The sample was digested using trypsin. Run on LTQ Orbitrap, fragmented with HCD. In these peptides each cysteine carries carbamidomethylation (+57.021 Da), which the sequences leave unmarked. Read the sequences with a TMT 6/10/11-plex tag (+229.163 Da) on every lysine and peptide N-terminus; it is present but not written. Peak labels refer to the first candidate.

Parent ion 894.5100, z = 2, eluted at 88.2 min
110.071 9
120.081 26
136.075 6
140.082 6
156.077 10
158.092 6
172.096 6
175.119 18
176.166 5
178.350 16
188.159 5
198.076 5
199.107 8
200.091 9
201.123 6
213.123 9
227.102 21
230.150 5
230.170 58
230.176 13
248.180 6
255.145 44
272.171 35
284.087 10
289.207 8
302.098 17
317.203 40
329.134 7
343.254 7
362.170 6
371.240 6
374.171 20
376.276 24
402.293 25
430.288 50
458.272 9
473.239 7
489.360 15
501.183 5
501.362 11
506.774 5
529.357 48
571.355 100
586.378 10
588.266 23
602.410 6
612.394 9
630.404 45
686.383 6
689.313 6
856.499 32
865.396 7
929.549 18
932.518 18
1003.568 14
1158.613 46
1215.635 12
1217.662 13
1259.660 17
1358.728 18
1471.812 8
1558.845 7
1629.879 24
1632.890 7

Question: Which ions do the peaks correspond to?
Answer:
- imm(F), 120.081
- y1-NH3, 158.092
- y1, 175.119
- int(TP), 199.107
- int(VT), 201.123
- int(PE), 227.102
- intact tag, 230.170
- y2-NH3, 255.145
- y2, 272.171
- a1, 289.207
- b1, 317.203
- int(FVD), 362.170
- y3, 371.240
- int(PEF), 374.171
- a2, 402.293
- b2, 430.288
- y4, 458.272
- int(PEFV), 473.239
- a3, 501.362
- b3, 529.357
- y5, 571.355
- int(PEFVD), 588.266
- a4, 602.410
- b4-H2O, 612.394
- b4, 630.404
- y6, 686.383
- b6, 856.499
- y8, 932.518
- b7, 1003.568
- y10, 1158.613
- b9, 1217.662
- y11, 1259.660
- y12, 1358.728
- y13, 1471.812

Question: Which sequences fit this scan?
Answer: SIVTPEFVDLSVPR
Estimated confidence: firm